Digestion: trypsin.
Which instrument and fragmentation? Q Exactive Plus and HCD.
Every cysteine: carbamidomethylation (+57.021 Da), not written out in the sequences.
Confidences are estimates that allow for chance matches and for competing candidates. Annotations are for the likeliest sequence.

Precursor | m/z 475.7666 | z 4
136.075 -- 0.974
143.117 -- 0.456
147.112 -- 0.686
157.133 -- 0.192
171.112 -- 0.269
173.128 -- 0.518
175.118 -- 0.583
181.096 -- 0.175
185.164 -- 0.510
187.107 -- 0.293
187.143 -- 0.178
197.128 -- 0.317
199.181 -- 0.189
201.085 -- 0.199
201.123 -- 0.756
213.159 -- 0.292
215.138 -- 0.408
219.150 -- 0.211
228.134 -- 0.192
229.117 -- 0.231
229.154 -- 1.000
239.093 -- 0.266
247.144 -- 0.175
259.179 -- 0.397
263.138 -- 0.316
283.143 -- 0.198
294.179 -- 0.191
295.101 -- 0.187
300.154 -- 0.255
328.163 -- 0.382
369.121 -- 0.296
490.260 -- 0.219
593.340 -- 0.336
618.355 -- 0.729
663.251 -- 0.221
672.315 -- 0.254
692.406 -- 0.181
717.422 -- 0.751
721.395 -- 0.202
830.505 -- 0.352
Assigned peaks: 147.112 y1 +K; 618.355 y5; 717.422 y6 +V; 830.505 y7 +I; 672.315 b6; 263.138 b5-18^2; 300.154 internal VEA
Best candidate: LKEGDEVEAVIVTVDRK
Probability: 90%
Runners-up: none close
Mods: none | Calculated mass: 1899.0313 Da | Mass error: +3.1 ppm | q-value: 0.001 | Order taken from the database: L1-E6, V7-V10, T13-R16